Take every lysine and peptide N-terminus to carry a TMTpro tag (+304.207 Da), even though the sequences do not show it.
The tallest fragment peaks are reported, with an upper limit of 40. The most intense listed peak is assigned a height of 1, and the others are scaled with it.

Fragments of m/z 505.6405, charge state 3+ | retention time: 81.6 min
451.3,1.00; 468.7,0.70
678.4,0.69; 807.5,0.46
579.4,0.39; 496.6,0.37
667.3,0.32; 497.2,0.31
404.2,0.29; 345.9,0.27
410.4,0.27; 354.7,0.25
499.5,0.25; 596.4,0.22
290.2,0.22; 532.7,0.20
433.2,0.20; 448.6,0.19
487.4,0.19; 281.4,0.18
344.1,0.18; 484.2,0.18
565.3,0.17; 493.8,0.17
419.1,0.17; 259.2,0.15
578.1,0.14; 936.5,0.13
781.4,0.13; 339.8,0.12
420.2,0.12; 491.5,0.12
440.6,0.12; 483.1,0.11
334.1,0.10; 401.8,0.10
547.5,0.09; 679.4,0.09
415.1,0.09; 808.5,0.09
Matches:
1) FLIEEQK (99%)
Modified residues: only the fixed ones; Chemical formula: C58[13C]14H117N11[15N]4O19; Explained intensity: 53%; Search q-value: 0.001; Protein's organism: Mus musculus; Observed mass: 1513.900 Da; Cleavage: one end was not made by the enzyme; Stretches of unproven order: F1-L2
Assignments:
451.3	y(1)
468.7	b(5)²⁺
678.4	b(3)
807.5	b(4)
579.4	y(2)
404.2	b(4)²⁺
354.7	y(3)²⁺
290.2	y(2)²⁺
532.7	b(6)²⁺ or y(6)²⁺
433.2	y(1)-H2O
565.3	b(2)
419.1	y(4)²⁺
936.5	b(5)
679.4	b(3) isotope
808.5	b(4) isotope

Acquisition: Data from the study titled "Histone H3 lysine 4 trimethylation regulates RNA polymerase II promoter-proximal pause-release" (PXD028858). Sample source (organism): Mus musculus. Sample conditions: strain: E14 embryonic stem cells, DPY30-mAID; material: cells; extract: immunoprecipitate; mixed conditions: vehicle (DMSO) 0 h and auxin 8 h; anti-RNA polymerase II and IgG control pull-downs. Enzymatic digestion was performed using trypsin. Measured on Orbitrap Fusion Lumos (CID). Fragment m/z values are accurate only to about 0.5.